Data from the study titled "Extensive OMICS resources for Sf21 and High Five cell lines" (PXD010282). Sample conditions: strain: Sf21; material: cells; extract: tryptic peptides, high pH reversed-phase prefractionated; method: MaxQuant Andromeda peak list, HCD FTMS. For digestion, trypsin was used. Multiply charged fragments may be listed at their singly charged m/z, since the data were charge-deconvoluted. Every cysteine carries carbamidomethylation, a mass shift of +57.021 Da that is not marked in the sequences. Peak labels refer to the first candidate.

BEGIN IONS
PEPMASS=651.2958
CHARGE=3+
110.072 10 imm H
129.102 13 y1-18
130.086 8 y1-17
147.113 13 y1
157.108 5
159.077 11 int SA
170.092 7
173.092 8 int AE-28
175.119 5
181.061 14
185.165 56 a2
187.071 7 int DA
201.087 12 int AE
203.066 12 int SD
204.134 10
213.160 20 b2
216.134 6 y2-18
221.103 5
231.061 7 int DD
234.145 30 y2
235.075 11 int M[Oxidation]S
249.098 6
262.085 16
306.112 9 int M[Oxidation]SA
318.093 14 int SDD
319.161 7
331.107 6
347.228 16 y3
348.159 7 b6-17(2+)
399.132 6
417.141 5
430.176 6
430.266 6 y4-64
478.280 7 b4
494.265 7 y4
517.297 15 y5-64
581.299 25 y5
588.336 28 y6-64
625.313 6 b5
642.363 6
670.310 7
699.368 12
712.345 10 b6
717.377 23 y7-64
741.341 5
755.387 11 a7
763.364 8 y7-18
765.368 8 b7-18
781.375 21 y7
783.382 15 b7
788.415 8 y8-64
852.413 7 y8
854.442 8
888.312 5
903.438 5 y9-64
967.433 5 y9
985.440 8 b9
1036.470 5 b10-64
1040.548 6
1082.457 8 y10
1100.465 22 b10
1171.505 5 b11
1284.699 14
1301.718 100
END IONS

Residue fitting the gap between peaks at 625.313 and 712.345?
The residue matching the gap of 87.032 is serine (S), residue mass 87.032.

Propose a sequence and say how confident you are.
LVQHM[Oxidation]SASDDAEASM[Oxidation]ISK
Est. probability: 0.99
Alternative assignments: none in contention

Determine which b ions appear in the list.
b2, b4, b5, b6, b7, b9, b10 and b11.

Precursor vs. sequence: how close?
Calc. m/z 651.2960, error -0.4 ppm.

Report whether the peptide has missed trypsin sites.
The peptide contains none.